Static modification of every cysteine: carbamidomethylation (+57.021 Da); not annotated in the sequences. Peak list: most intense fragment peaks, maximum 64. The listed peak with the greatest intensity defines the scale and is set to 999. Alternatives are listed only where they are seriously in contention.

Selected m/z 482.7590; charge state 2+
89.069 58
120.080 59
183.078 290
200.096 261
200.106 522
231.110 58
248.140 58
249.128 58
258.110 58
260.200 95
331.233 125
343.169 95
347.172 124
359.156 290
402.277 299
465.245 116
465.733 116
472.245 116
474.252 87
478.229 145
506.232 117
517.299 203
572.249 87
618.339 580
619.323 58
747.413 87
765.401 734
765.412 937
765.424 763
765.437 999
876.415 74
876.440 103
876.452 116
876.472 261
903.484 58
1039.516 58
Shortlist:
  AQFTDAAIK, probability 99%
Modified residues: none; Precursor error: +0.9 ppm; Explained intensity: 47%; Cleavages seen: 6 of 8; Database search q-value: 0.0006; Protein's organism: Escherichia coli; Measured neutral mass: 963.503 Da
Interpreted peaks: 120.080 (imm. F); 183.078 (b_2-NH3); 200.106 (b_2); 258.110 (internal DAA); 260.200 (y_2); 331.233 (y_3); 347.172 (b_3); 359.156 (internal TDAA); 402.277 (y_4); 474.252 (parent-NH3++); 517.299 (y_5); 618.339 (y_6); 747.413 (y_7-H2O); 765.412 (y_7); 876.452 (y_8-NH3)

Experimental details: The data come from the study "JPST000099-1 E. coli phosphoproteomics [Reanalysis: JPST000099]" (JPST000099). The sample derives from Escherichia coli. Experimental condition: extract: phosphopeptide enrichment. Digestion was done with trypsin. Recorded on TripleTOF 5600.